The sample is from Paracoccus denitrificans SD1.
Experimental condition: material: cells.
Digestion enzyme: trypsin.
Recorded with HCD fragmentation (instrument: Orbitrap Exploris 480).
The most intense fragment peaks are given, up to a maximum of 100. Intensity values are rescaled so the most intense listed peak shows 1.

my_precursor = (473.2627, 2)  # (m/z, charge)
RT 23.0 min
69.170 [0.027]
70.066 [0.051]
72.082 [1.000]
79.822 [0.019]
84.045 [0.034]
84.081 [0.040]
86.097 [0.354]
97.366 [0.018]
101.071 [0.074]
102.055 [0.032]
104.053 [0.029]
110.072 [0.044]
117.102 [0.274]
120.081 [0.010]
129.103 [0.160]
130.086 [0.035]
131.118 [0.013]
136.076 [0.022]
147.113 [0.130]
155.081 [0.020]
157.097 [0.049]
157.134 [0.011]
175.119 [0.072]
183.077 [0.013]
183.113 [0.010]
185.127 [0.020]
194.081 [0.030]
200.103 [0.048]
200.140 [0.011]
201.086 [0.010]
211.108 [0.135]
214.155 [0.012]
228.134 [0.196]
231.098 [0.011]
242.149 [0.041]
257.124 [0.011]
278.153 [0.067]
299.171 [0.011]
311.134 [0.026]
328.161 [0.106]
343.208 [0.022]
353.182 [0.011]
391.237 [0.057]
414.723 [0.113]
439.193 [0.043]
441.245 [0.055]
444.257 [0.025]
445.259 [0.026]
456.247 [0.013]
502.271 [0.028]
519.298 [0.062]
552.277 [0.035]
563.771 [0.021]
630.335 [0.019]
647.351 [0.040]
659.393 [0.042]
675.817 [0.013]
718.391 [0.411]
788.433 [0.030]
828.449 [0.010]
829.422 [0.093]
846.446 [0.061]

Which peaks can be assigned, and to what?
72.082 is imm(V), 84.045 is imm(Q-NH3), 84.081 is imm(K-NH3), 86.097 is imm(L/I), 101.071 is imm(Q), 104.053 is imm(M), 129.103 is y1-H2O, 130.086 is y1-NH3, 147.113 is y1, 200.103 is internal-QA, 200.140 is a2, 211.108 is b2-NH3, 214.155 is internal-QL-CO, 228.134 is b2, 242.149 is internal-QL, 257.124 is internal-QQ, 278.153 is y2, 299.171 is b3, 328.161 is internal-QAQ, 391.237 is y3, 441.245 is internal-AQQL, 502.271 is y4-NH3, 519.298 is y4, 647.351 is y5, 718.391 is y6, 829.422 is y7-NH3, 846.446 is y7

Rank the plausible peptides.
#1 VQAQQLMK, firm, 99%

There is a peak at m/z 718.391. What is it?
The m/z 718.391 peak is y6, meaning the last 6 residues (AQQLMK), charge 1+.